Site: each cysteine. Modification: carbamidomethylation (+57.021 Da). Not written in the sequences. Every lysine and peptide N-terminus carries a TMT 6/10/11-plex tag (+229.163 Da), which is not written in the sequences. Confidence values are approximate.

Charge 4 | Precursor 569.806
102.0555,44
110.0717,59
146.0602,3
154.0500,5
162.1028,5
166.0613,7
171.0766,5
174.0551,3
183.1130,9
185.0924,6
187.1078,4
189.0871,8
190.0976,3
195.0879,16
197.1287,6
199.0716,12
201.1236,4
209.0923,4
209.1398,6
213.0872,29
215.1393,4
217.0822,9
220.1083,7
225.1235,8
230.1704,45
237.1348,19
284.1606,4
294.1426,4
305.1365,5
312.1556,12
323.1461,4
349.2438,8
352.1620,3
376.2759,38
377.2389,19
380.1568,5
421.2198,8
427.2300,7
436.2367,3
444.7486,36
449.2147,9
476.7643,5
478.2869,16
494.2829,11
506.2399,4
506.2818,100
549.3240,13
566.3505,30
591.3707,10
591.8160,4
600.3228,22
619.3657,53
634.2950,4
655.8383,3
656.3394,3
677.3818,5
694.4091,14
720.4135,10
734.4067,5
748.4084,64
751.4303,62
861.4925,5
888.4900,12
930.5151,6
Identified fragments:
376.2759,y1 +K
566.3505,y2 +W[+3.9949]
694.4091,y3 +Q
751.4303,y4 +G
888.4900,y5 +H
444.7486,y5^2
494.2829,y6^2 +V
600.3228,y8^2 +PD
377.2389,b1 +F
506.2818,b2 +E
619.3657,b3 +I
748.4084,b4 +E
861.4925,b5 +L
549.3240,y2-NH3
677.3818,y3-NH3
734.4067,y4-NH3
436.2367,y5-NH3^2
655.8383,y9-H2O^2
930.5151,b6-H2O
349.2438,a1
478.2869,a2
591.3707,a3
720.4135,a4
183.1130,internal-LS-H2O
185.0924,internal-PD-CO
189.0871,internal-SE-CO
195.0879,internal-HG
199.0716,internal-SE-H2O
201.1236,internal-LS
209.1398,internal-VH-CO
213.0872,internal-PD
217.0822,internal-SE
237.1348,internal-VH
312.1556,internal-PDV
323.1461,internal-HGQ
352.1620,internal-DVH
449.2147,internal-PDVH
506.2399,internal-PDVHG
634.2950,internal-PDVHGQ
102.0555,Imm-E
110.0717,Imm-H
230.1704,intact tag
656.3394,y9-H2O^2 isotope
Proposed peptide: FEIELSEPDVHGQW[+3.9949]K, probability 0.90
Calculated monoisotopic mass: 2275.1890 Da | Explained intensity: 89% | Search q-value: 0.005 | Protein match: Titin (Ttn, A2ASS6) | Position in protein: 13559-13573 | Neutral mass: 2275.195 Da | Residues the ladder does not order: S6-E7, P8-D9

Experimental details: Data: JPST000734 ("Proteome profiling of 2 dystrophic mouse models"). Source organism: Mus musculus. The sample: strain: C57BL/6 background; material: tibialis anterior muscle; health: mixed: healthy and Duchenne muscular dystrophy models; multiplexed genotypes: wild type, mdx, mdx52 (3 mice each); fraction: IEF fraction 43. Proteins were subjected to digestion with trypsin. Instrument used: Q Exactive. Fragmentation used: HCD.